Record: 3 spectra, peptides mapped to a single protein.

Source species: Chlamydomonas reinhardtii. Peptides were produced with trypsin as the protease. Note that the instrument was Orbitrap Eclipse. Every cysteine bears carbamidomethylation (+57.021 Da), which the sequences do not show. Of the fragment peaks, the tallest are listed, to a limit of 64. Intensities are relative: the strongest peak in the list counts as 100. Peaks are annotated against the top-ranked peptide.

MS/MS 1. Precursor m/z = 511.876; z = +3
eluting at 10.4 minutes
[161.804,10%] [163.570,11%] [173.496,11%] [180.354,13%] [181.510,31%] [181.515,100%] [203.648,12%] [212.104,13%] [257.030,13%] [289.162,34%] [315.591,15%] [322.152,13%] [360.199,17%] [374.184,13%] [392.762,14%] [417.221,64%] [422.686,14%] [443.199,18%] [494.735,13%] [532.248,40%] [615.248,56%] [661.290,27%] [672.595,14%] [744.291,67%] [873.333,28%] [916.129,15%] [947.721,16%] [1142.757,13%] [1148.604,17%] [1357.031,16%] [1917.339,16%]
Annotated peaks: 289.162 y(3); 360.199 y(4); 417.221 y(5); 532.248 y(6); 661.290 y(7); 443.199 b(5); 615.248 b(7); 744.291 b(8); 873.333 b(9)
Proposed peptide: GRGGDGDEEEDGAGGR
How sure: high, 99%

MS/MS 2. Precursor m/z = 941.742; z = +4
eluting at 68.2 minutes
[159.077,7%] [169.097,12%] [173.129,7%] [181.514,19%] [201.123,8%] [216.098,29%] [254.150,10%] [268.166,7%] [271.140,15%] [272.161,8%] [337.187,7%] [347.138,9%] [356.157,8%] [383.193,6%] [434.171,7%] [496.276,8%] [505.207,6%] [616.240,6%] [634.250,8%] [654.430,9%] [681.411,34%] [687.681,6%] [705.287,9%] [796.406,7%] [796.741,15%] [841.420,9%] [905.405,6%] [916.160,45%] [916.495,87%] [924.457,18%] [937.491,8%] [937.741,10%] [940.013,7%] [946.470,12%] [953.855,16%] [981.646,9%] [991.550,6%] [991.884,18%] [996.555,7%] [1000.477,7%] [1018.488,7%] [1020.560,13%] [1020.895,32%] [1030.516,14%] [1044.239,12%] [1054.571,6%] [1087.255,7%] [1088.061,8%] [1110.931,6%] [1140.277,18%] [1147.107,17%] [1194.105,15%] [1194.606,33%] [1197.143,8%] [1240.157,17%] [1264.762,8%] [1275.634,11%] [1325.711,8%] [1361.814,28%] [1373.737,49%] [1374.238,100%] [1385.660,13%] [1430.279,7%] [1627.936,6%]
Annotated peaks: 654.430 y(6); 981.646 y(9); 1264.762 y(12); 1361.814 y(13); 681.411 y(13)^2+; 940.013 y(18)^2+; 996.555 y(19)^2+; 1147.107 y(21)^2+; 1240.157 y(23)^2+; 1373.737 y(26)^2+; 916.160 y(26)^3+; 1430.279 y(27)^2+; 953.855 y(27)^3+; 991.550 y(28)^3+; 1020.560 y(29)^3+; 1044.239 y(30)^3+; 1087.255 y(31)^3+; 1110.931 y(32)^3+; 159.077 b(2); 216.098 b(3); 347.138 b(4); 434.171 b(5); 505.207 b(6); 634.250 b(7); 705.287 b(8); 905.405 b(10); 1018.488 b(11); 616.240 b(7)-H2O; 1000.477 b(11)-H2O; 937.491 precursor-NH3^4+; 169.097 internal-PA; 173.129 internal-SL-CO; 201.123 internal-SL; 254.150 internal-ASL-H2O; 268.166 internal-PAV; 272.161 internal-ASL; 916.495 y(26)^3+ M+1; 937.741 precursor-NH3^4+ M+1; 991.884 y(28)^3+ M+1; 1020.895 y(29)^3+ M+1; 1374.238 y(26)^2+ M+1
Proposed peptide: SAGMSAEASLLPAVSVWDLHDGAHPPADLLTPVIGLR
How sure: high, 99%

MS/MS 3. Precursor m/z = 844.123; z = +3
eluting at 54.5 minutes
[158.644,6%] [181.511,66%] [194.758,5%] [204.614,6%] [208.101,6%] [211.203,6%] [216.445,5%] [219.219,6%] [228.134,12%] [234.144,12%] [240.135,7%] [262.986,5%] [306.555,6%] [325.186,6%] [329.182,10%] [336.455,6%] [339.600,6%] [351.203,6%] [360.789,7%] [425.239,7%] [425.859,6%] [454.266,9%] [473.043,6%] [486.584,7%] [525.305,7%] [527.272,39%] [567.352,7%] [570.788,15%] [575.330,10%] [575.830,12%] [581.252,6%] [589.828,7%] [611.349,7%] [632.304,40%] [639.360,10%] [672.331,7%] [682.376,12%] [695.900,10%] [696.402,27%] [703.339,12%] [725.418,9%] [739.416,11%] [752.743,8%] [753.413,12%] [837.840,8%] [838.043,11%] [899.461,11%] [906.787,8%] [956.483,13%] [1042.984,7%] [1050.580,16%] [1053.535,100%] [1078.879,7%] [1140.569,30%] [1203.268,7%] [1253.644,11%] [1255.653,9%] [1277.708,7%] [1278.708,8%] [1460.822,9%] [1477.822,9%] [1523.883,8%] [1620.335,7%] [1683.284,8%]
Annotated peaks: 234.144 y(2); 632.304 y(5); 703.339 y(6); 899.461 y(8); 956.483 y(9); 1053.535 y(10); 527.272 y(10)^2+; 1140.569 y(11); 570.788 y(11)^2+; 1253.644 y(12); 454.266 b(5); 567.352 b(6); 682.376 b(7); 753.413 b(8); 1050.580 b(11); 1277.708 b(13); 1477.822 b(15); 240.135 b(3)-H2O; 725.418 a(8); 228.134 internal-VQ; 325.186 internal-GPVA; 329.182 internal-QLS; 351.203 internal-PGPV; 425.239 internal-PVLD; 525.305 internal-PTVVQ; 1278.708 b(13) M+1
Proposed peptide: VSAPVLDAPTVVQLSPGPVAPWDSK
How sure: high, 99%

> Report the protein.
Cyclic nucleotide-binding domain-containing protein (CHLRE_07g354650v5, A0A2K3DLJ1).